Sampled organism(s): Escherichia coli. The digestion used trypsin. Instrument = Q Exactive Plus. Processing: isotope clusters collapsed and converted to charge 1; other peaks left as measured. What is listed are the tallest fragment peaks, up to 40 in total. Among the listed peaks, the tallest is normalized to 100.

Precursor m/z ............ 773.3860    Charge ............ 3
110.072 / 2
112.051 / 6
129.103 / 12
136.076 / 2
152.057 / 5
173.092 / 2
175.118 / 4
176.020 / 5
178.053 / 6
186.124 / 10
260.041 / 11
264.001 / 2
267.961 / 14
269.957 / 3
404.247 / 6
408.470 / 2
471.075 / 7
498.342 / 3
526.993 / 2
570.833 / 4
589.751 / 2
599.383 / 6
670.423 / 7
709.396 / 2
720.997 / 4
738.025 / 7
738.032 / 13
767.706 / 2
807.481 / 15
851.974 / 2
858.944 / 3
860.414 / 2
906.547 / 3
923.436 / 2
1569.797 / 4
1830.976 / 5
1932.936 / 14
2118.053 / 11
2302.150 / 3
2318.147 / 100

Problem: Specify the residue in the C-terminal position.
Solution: Arginine [R].

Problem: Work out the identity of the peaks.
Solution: 110.072 is imm. H, 136.076 is imm. Y, 173.092 is a2+, 175.118 is y1+, 404.247 is y7++, 498.342 is y4+, 570.833 is y10++, 589.751 is b11++, 599.383 is y5+, 670.423 is y6+, 767.706 is precursor-NH3+++, 807.481 is y7+, 858.944 is y15++, 906.547 is y8+, 1569.797 is y14+, 1932.936 is y17+, 2118.053 is y19+, 2318.147 is precursor+

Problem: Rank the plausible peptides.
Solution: AEGKSEFAENDAYVHATPLIR
Reliability: 99%
Not ruled out: n/a

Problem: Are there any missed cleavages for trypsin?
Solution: After K4; 1 in total.